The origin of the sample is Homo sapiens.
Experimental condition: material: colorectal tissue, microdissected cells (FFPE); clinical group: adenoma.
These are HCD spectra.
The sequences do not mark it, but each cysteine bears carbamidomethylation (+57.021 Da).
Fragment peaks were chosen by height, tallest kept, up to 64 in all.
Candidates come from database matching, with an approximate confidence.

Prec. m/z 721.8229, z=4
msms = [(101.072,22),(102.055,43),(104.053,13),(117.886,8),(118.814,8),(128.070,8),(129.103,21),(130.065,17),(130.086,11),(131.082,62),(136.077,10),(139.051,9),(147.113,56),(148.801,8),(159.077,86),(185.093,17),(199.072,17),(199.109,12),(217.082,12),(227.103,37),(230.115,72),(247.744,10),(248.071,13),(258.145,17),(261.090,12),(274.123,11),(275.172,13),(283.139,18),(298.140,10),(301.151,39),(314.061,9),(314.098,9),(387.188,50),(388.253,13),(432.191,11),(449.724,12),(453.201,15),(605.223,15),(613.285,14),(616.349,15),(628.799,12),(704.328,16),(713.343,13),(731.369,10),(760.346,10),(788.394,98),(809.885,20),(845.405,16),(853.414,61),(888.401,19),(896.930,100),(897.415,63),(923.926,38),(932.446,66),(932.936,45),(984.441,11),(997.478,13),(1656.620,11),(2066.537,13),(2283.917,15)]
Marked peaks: y17++ = 896.930; y7+ = 788.394; b2+ = 159.077; b3+ = 230.115; y18++ = 932.446; a2+ = 131.082; y16++ = 853.414; y1+ = 147.113; imm(E) = 102.055; b4+ = 301.151; y18-NH3++ = 923.926; imm(Q) = 101.072; y1-H2O+ = 129.103; y15++ = 809.885; y17-NH3++ = 888.401; b4-H2O+ = 283.139; internal SE-H2O = 199.072; y2-NH3+ = 258.145; y5+ = 616.349; y3+ = 388.253; imm(M) = 104.053; y2+ = 275.172; internal SE = 217.082; internal ME = 261.090; y8-H2O++ = 449.724; internal AAM = 274.123; y1-NH3+ = 130.086; b5+ = 432.191; y6+ = 731.369
Top hit: SAAAMEEDSEASSSRIGDSSQGDNNLQK
Probability: 99%
Also possible: none
PTMs: none
Theoretical neutral mass: 2883.2425 Da
Matched intensity: 66%
Cleavages seen: 14 of 27
Organism: Homo sapiens
Residues the ladder does not order: S1-A2, E6-E10, S14-Q21